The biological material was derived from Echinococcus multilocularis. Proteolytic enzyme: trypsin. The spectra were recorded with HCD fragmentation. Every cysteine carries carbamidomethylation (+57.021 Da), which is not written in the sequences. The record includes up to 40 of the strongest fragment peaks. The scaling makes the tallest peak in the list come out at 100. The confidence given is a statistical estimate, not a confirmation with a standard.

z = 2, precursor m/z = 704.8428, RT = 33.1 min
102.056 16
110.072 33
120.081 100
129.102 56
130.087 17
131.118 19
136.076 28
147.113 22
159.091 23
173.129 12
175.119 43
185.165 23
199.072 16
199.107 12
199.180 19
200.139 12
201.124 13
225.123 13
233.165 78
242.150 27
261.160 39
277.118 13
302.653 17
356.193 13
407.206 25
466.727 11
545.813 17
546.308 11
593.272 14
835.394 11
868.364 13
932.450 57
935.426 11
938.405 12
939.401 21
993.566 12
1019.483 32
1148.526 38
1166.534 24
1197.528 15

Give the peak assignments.
102.056 E immonium; 120.081 F immonium; 175.119 y1; 233.165 a2; 261.160 b2; 277.118 internal-FE; 407.206 y3; 466.727 y8++; 593.272 y5; 835.394 y7; 932.450 y8; 1019.483 y9; 1148.526 y10

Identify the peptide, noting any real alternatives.
IFESPELADMTR
Probability: 99%